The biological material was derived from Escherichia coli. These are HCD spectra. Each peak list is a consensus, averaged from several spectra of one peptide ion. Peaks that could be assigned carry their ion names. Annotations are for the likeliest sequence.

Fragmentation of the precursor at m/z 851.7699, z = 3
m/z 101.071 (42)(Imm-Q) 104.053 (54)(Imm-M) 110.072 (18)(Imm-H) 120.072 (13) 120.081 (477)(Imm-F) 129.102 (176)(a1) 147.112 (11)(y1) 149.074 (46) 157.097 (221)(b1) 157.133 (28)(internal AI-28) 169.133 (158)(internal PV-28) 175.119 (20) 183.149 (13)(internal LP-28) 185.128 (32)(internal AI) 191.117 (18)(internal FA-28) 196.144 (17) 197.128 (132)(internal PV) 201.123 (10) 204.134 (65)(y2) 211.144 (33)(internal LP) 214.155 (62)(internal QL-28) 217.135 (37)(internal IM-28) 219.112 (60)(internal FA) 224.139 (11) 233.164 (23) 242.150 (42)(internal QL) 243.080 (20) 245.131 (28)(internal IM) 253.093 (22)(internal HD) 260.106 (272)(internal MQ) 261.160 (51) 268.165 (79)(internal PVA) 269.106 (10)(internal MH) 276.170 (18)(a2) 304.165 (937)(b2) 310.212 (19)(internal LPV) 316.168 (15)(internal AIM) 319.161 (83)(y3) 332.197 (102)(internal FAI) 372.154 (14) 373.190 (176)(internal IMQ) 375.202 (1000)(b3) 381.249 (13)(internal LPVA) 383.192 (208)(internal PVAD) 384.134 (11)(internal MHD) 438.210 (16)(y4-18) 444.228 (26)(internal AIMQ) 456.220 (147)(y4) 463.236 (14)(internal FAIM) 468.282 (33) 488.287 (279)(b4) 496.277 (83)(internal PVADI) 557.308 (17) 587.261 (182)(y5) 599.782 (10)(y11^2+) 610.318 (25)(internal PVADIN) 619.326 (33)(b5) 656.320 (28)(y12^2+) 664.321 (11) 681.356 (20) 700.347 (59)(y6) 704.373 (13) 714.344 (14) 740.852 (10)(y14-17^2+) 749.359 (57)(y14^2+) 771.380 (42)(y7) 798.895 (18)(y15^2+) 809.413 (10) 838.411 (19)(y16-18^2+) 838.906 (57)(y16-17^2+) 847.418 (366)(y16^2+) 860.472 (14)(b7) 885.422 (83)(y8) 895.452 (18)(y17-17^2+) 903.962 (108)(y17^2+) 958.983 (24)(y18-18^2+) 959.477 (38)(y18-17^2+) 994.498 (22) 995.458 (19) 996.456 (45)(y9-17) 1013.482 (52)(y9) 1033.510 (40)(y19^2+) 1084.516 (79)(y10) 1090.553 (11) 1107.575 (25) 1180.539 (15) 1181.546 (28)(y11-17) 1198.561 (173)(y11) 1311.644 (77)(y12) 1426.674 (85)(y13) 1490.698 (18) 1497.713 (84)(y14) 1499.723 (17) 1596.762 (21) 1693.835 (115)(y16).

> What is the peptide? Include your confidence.
(+43.01)-LFAIMQLPVADINAQNAIMHDGK - 99%

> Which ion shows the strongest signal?
The peak at m/z 375.202 belongs to b3, i.e. the first 3 residues (LFA), charge 1+.

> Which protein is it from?
Glycine betaine/proline betaine-binding periplasmic protein (proX, P0AFM2), residues 275 to 297.

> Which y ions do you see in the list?
y1, y2, y3, y4, y5, y6, y7, y8, y9, y10, y11, y12, y13, y14, y15, y16, y17 and y19.